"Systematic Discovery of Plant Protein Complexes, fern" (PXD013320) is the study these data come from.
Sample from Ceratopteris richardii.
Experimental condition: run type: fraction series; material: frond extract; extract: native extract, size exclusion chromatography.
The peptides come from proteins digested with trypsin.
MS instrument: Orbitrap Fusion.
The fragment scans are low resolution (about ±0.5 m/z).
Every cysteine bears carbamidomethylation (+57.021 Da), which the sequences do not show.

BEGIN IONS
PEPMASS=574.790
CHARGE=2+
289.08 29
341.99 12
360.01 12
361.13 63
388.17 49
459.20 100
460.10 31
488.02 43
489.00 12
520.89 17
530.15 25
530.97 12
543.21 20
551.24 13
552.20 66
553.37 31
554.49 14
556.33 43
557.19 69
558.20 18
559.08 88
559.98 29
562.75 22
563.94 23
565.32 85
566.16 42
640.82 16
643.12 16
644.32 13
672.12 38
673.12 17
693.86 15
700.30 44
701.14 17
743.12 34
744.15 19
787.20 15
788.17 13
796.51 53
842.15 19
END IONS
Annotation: 289.08 = y2, 360.01 = b3-18, 388.17 = y3, 459.20 = y4, 460.10 = y4 13C, 643.12 = y6, 700.30 = y7, 701.14 = y7 13C
Best hit: ETM(ox)AGALAVNR (0.99)
Calculated mass: 1147.5656 Da
Intensity explained: 23%
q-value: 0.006
Protein's organism: Ceratopteris richardii
Measured neutral mass: 1147.565 Da